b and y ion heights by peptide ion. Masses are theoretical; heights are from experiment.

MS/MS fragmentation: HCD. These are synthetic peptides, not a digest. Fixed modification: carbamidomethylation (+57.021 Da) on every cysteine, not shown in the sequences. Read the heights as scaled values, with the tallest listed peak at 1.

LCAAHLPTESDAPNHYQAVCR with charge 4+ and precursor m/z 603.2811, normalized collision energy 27
175.1190	0.070 <y1>
274.1220	0.220 <b2>
277.1312	0.060 <b5 2+>
333.6732	0.090 <b6 2+>
345.1591	0.040 <b3>
432.7234	0.040 <b8 2+>
434.2180	0.050 <y3>
467.2216	0.070 <y7 2+>
505.2551	0.080 <y4>
553.2551	0.420 <b5>
572.7695	0.450 <y9 2+>
582.2618	0.640 <y15 3+>
598.2742	0.080 <b11 2+>
608.2880	0.560 <y10 2+>
619.9565	0.050 <y16 3+>
633.3137	0.120 <y5>
665.6428	0.060 <y17 3+>
665.8015	0.160 <y11 2+>
666.3392	0.480 <b6>
689.3218	0.100 <y18 3+>
709.3175	0.380 <y12 2+>
713.0009	0.550 <y19 3+>
766.3444	0.650 <y20 3+>
773.8388	0.370 <y13 2+>
796.3770	0.130 <y6>
824.3626	0.210 <y14 2+>
872.8890	1.000 <y15 2+>
929.4310	0.120 <y16 2+>
1144.5316	0.080 <y9>
1215.5687	0.050 <y10>

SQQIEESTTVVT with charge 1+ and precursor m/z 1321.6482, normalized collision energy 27
216.0979	0.130 <b2>
344.1565	0.667 <b3>
457.2405	0.580 <b4>
586.2831	0.565 <b5>
715.3257	1.000 <b6>
802.3577	0.826 <b7>
903.4054	0.348 <b8>
1004.4531	0.290 <b9>
1103.5215	0.391 <b10>
1202.5900	0.319 <b11>

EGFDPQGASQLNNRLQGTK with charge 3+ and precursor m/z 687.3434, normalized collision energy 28
187.0713	0.050 <b2>
305.1819	0.020 <y3>
334.1397	0.020 <b3>
449.1667	0.060 <b4>
522.3015	0.010 <y9 2+>
586.3307	0.020 <y10 2+>
629.8467	0.080 <y11 2+>
665.3653	0.050 <y12 2+>
693.8760	0.430 <y13 2+>
757.9053	0.110 <y14 2+>
806.4317	1.000 <y15 2+>
863.9452	0.170 <y16 2+>
930.5115	0.010 <y8>
937.4794	0.030 <y17 2+>
965.9901	0.010 <y18 2+>

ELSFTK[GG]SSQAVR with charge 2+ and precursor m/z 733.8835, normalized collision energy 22
175.1190	0.270 <y1>
243.1339	0.100 <b2>
274.1874	0.100 <y2>
330.1660	0.100 <b3>
345.2245	0.130 <y3>
445.2462	0.020 <y7 2+>
473.2831	0.070 <y4>
477.2344	0.040 <b4>
495.7700	0.130 <y8 2+>
560.3151	0.190 <y5>
569.3042	0.330 <y9 2+>
578.2820	0.090 <b5>
612.8202	1.000 <y10 2+>
647.3471	0.550 <y6>
669.3622	0.120 <y11 2+>
820.4199	0.160 <b6>
889.4850	0.330 <y7>
907.4520	0.050 <b7>
990.5327	0.380 <y8>
994.4840	0.040 <b8>
1122.5426	0.070 <b9>
1137.6011	0.130 <y9>
1193.5797	0.050 <b10>
1224.6332	0.180 <y10>
1292.6481	0.150 <b11>

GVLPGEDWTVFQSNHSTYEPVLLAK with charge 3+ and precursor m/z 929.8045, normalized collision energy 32
147.1128	0.521 <y1>
157.0972	0.863 <b2>
218.1499	0.932 <y2>
270.1812	0.411 <b3>
331.2340	0.781 <y3>
367.2340	0.055 <b4>
444.3181	0.644 <y4>
543.3865	0.041 <y5>
629.3455	0.123 <y11 2+>
640.4392	1.000 <y6>
729.8830	0.151 <y13 2+>
769.4818	0.205 <y7>
793.9123	0.137 <y14 2+>
834.3943	0.425 <b15 2+>
867.4465	0.616 <y15 2+>
916.9807	0.411 <y16 2+>
932.5452	0.137 <y8>
967.5045	0.575 <y17 2+>
1033.5928	0.329 <y9>
1060.5442	0.493 <y18 2+>
1118.0576	0.274 <y19 2+>
1120.6249	0.589 <y10>
1182.5790	0.096 <y20 2+>
1211.0897	0.466 <y21 2+>
1257.6837	0.233 <y11>
1259.6161	0.794 <y22 2+>
1371.7267	0.123 <y12>
1458.7587	0.315 <y13>
1733.8857	0.137 <y15>

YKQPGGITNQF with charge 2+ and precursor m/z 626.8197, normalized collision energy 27
166.0863	0.270 <y1>
292.1656	0.690 <b2>
294.1448	0.220 <y2>
408.1878	0.050 <y3>
420.2242	1.000 <b3>
423.2294	0.030 <b8 2+>
480.2509	0.190 <b9 2+>
509.2354	0.130 <y4>
517.2769	0.030 <b4>
544.2802	0.400 <b10 2+>
574.2984	0.060 <b5>
622.3195	0.020 <y5>
631.3198	0.050 <b6>
679.3409	0.040 <y6>
736.3624	0.050 <y7>
744.4039	0.400 <b7>
833.4152	0.910 <y8>
845.4516	0.200 <b8>
959.4945	0.370 <b9>
961.4738	0.170 <y9>
1087.5531	0.160 <b10>
1089.5687	0.070 <y10>

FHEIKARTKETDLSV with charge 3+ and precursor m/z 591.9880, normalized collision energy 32
118.0863	0.370 <y1>
205.1183	0.840 <y2>
285.1346	1.000 <b2>
414.1772	0.370 <b3>
492.2747	0.040 <b8 2+>
527.2612	0.090 <b4>
556.3222	0.060 <b9 2+>
620.8435	0.080 <b10 2+>
624.3513	0.040 <y11 2+>
655.3562	0.180 <b5>
671.3673	0.100 <b11 2+>
680.8934	0.060 <y12 2+>
728.8808	0.510 <b12 2+>
745.4147	0.400 <y13 2+>
785.4229	0.570 <b13 2+>
813.9441	0.050 <y14 2+>
828.9388	0.430 <b14 2+>

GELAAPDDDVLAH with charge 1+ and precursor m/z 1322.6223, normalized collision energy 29
156.0768	0.210 <y1>
187.0713	0.020 <b2>
227.1139	0.190 <y2>
300.1554	0.080 <b3>
340.1979	0.250 <y3>
371.1925	0.110 <b4>
439.2664	0.210 <y4>
442.2296	0.160 <b5>
539.2824	0.010 <b6>
554.2933	0.230 <y5>
669.3203	0.190 <y6>
784.3472	0.030 <y7>
881.4000	1.000 <y8>
884.3632	0.060 <b9>
952.4371	0.320 <y9>
983.4316	0.260 <b10>
1023.4742	0.130 <y10>
1096.5157	0.230 <b11>
1136.5582	0.130 <y11>
1167.5529	0.260 <b12>
1265.6008	0.010 <y12>

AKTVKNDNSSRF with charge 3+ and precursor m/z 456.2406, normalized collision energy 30
166.0863	0.020 <y1>
200.1394	0.240 <b2>
301.1870	0.030 <b3>
321.7003	0.010 <b6 2+>
322.1874	0.020 <y2>
379.2138	0.040 <b7 2+>
400.2554	0.030 <b4>
409.2194	0.100 <y3>
436.2352	0.010 <b8 2+>
484.2332	0.620 <y8 2+>
496.2514	0.260 <y4>
528.3504	0.010 <b5>
533.7675	0.200 <y9 2+>
584.2913	1.000 <y10 2+>
610.2944	0.170 <y5>
648.3387	0.090 <y11 2+>
725.3213	0.150 <y6>
757.4203	0.020 <b7>
839.3642	0.370 <y7>
967.4592	0.190 <y8>